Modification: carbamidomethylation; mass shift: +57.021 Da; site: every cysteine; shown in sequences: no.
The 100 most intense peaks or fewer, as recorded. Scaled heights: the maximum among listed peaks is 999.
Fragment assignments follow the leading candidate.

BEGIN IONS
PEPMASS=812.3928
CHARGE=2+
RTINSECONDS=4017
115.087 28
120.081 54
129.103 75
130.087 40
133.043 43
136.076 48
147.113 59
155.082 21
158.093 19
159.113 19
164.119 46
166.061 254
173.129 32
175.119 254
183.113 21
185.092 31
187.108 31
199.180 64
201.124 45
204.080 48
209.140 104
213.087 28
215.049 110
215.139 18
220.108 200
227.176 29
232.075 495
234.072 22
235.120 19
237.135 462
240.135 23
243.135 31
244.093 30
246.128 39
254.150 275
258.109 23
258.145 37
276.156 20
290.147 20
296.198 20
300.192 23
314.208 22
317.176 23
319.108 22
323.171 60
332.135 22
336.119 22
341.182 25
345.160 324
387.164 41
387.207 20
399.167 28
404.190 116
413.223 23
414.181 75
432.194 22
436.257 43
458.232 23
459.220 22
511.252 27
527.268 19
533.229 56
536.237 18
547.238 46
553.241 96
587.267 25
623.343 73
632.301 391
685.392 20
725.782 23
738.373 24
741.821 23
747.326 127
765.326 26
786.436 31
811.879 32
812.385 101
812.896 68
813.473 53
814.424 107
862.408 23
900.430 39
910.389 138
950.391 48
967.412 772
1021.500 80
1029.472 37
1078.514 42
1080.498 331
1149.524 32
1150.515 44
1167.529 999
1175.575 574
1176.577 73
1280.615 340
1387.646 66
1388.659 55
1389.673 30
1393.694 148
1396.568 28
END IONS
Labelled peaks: F immonium at 120.081, y1-H2O at 129.103, y1-NH3 at 130.087, y1 at 147.113, a2 at 209.140, b2 at 237.135, y2-H2O at 258.145, y2 at 276.156, y8 2+ at 511.252, y5 at 623.343, y6 at 738.373, y8 at 1021.500, y9 at 1078.514, y10 at 1175.575, y10 M+1 at 1176.577, y12 at 1387.646, y12 M+1 at 1388.659, y12 M+2 at 1389.673
Potential peptides:
- VHPDPGPWDSFLEK [99%]
Theoretical neutral mass: 1622.7729 Da | Intensity explained: 20% | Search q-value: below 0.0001 | Order not fixed by the main ion series: V1-H2, P3-D4, P7-W8, S10-L12

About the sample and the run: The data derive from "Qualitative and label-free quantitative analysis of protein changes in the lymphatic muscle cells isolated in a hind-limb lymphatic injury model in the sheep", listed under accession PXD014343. Sample source (organism): Ovis aries. Sample conditions: material: primary lymphatic muscle cells (cultured); medium: DMEM high glucose with 10% fetal bovine serum; pooling: cells pooled from three sheep by leg of origin. Protease: trypsin. The instrument in this experiment was Q Exactive.